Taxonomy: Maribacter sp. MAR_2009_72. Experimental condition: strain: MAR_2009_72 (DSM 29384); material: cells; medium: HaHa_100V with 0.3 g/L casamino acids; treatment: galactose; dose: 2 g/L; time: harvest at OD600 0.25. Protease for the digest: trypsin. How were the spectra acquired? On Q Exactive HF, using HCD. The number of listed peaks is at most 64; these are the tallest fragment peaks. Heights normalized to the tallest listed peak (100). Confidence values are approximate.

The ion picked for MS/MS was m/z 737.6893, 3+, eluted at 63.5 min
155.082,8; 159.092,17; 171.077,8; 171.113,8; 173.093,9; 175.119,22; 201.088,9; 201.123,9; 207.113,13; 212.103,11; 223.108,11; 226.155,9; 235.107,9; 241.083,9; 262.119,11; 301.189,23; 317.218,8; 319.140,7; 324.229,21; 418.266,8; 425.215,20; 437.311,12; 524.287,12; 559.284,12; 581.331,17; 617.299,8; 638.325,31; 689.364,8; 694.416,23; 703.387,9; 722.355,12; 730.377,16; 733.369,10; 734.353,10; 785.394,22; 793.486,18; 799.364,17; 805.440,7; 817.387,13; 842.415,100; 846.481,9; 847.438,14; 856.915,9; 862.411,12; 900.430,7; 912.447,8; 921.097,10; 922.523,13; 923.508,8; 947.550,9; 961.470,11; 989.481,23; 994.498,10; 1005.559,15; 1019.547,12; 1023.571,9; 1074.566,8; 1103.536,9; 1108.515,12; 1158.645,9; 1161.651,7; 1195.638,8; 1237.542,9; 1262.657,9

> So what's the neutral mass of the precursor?
2210.046 Da [(m/z − 1.00728) × 3].

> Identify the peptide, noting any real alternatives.
ASFGNKELFNNFGFNVSYR
Confidence: 0.99

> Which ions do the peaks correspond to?
y(1) 175.119, int FGN 319.140, y(3) 425.215, y(4) 524.287, y(5) 638.325, b(7) 734.353, y(6) 785.394, y(7) 842.415, b(8) 847.438, y(8) 989.481, b(9) 994.498, y(9) 1103.536